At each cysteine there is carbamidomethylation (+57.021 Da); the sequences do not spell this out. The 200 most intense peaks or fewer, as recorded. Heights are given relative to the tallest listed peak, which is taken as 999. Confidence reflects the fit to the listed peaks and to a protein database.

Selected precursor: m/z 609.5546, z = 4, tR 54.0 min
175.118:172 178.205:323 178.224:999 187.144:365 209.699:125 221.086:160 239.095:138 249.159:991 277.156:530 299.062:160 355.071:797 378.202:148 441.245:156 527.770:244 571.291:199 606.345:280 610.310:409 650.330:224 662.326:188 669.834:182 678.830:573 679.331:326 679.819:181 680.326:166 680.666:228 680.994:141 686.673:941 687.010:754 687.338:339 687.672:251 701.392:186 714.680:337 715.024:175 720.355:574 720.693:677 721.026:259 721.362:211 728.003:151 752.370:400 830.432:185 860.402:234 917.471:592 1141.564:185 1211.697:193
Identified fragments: a2 at 249.16; y18+++ at 686.67; y18+++ 13C at 687.01; y19+++ 13C at 720.69; y8 at 917.47; y19+++ at 720.36; y13++ at 678.83; b2 at 277.16; y14++ at 752.37; y18+++ 13C2 at 687.34; y13++ 13C at 679.33; y19+++ 13C2 at 721.03; y18+++ 13C3 at 687.67; y9++ at 527.77; y12++ at 650.33; y19+++ 13C3 at 721.36; y10++ at 571.29; y6 at 701.39; y7 at 830.43; y10 at 1141.56; y13-H2O++ at 669.83; y1 at 175.12; int TPK[GG] at 441.25; b3 at 378.20
First choice: YLTPK[GG]SQFGSASHSEAVQEVR
Probability correct: 0.99
Other contenders: nothing close
PTMs: a diglycine remnant of ubiquitin on K5
Molecular formula: C105H163N31O36
Calculated monoisotopic mass: 2434.1877 Da
Precursor mass error: +0.7 ppm
Bonds covered: 11 of 20
Source protein: E3 ubiquitin-protein ligase RNF168 (RNF168, Q8IYW5)
Residues: 228-248
Precursor neutral mass: 2434.189 Da
Order not fixed by the main ion series: Y1-L2, P4-Q7, S10-A11, A16-V20

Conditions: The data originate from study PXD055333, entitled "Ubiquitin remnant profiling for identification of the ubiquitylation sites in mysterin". The sample originates from Homo sapiens. Experimental condition: strain: HEK293T; material: cells; extract: K-ε-GG ubiquitin remnant peptide enrichment. The sample was digested using trypsin. For these measurements the instrument was Orbitrap Fusion Lumos and fragmentation was done by HCD.